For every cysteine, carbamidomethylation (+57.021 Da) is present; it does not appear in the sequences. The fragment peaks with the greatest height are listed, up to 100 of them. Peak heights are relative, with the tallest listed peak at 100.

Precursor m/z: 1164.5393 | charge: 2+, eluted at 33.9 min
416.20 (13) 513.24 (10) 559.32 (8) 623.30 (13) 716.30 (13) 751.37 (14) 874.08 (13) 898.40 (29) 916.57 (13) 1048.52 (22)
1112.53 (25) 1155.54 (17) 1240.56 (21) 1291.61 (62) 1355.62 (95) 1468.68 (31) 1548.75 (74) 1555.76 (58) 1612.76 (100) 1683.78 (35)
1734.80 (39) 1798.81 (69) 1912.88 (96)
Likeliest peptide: SSQINDAGSIDQTLM[+15.9949]QSM[+15.9949]ELK
Match confidence: 0.99
Modified residues: oxidation on M15 and oxidation on M18; Chemical formula: C93H158N26O39S2; Intensity explained: 86%; Bonds covered: 11 of 20; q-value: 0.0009; Protein match: Protein BOLA4, chloroplastic/mitochondrial (BOLA4, Q9LF68); Taxon: Arabidopsis thaliana; Observed mass: 2327.064 Da
Ion assignments: {"513.24": "b5-NH3", "623.30": "y5", "751.37": "y6", "898.40": "y7", "1048.52": "y9-CH4SO", "1112.53": "y9", "1155.54": "parent-H2O++", "1291.61": "y11-CH4SO", "1355.62": "y11", "1468.68": "y12", "1548.75": "y14-CH4SO", "1555.76": "y13", "1612.76": "y14", "1683.78": "y15", "1798.81": "y16", "1912.88": "y17"}

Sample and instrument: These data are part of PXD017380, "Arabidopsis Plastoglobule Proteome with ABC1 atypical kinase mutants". The sample derives from Arabidopsis thaliana. Proteins were cut into peptides with trypsin. The data come from Q Exactive.